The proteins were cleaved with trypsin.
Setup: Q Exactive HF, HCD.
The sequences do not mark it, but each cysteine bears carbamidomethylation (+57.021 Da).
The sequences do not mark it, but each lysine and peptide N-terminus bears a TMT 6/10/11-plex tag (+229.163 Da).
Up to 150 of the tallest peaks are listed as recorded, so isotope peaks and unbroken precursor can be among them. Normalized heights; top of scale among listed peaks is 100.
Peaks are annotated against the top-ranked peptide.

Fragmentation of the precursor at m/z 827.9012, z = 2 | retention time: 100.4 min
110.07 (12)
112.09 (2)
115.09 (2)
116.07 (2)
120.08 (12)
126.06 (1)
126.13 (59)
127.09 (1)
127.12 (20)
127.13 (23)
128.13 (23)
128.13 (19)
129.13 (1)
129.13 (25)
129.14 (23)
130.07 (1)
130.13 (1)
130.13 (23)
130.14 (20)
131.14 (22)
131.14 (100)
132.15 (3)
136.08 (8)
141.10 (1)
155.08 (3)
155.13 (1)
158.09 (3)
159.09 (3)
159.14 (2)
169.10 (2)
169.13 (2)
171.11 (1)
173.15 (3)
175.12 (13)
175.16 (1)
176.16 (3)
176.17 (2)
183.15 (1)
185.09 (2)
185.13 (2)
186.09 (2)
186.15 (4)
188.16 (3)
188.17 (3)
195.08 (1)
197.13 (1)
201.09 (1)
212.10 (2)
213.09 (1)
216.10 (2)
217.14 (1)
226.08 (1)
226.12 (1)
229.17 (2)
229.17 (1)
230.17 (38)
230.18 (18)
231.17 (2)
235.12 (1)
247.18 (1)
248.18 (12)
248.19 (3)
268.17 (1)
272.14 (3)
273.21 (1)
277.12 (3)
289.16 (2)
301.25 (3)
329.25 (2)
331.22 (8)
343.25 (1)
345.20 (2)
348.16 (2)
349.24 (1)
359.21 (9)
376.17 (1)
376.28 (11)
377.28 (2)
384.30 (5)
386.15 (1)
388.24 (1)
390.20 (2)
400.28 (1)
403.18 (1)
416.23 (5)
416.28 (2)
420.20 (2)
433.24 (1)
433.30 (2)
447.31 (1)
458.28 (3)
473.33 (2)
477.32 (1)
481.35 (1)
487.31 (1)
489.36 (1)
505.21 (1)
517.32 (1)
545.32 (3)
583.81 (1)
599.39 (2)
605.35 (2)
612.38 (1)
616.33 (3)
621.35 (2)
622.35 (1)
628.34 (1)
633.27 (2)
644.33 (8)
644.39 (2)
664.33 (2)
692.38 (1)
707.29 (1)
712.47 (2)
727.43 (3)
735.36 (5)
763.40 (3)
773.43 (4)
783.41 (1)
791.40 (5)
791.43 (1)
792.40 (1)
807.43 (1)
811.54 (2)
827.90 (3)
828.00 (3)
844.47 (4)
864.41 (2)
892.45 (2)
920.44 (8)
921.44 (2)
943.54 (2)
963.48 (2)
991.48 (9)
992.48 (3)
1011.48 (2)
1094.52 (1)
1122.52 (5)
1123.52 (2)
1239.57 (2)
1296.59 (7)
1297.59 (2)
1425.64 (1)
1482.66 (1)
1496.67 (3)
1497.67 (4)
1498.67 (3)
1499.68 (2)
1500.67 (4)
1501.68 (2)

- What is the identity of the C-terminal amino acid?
  R = arginine.

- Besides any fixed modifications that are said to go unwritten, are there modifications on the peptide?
  The answer is no.

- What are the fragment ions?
  m/z 175.12: y1
m/z 289.16: y2
m/z 420.20: y3
m/z 664.33: y5
m/z 735.36: y6
m/z 864.41: y7
m/z 1011.48: y8
m/z 1239.57: y10
m/z 1296.59: y11
m/z 359.21: b1
m/z 416.23: b2
m/z 644.33: b4
m/z 791.40: b5
m/z 920.44: b6
m/z 991.48: b7
m/z 1122.52: b8
m/z 158.09: y1-17
m/z 272.14: y2-17
m/z 403.18: y3-17
m/z 331.22: a1
m/z 388.24: a2
m/z 616.33: a4
m/z 763.40: a5
m/z 892.45: a6
m/z 963.48: a7
m/z 1094.52: a8
m/z 827.90: parent(2+)
m/z 348.16: FEA internal
m/z 376.17: PMF internal
m/z 505.21: PMFE internal
m/z 707.29: PMFEAM internal
m/z 112.09: imm. R-17
m/z 120.08: imm. F
m/z 230.17: tag ion
m/z 126.13: reporter
m/z 127.12: reporter
m/z 127.13: reporter
m/z 128.13: reporter
m/z 128.13: reporter
m/z 129.13: reporter
m/z 129.13: reporter
m/z 129.14: reporter
m/z 130.13: reporter
m/z 130.13: reporter
m/z 130.14: reporter
m/z 131.14: reporter
m/z 131.14: reporter
m/z 132.15: reporter iso1
m/z 231.17: tag ion iso1
m/z 792.40: b5 iso1
m/z 921.44: b6 iso1
m/z 992.48: b7 iso1
m/z 1123.52: b8 iso1
m/z 1297.59: y11 iso1

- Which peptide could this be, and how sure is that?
  EGPMFEAMIMNR - 99%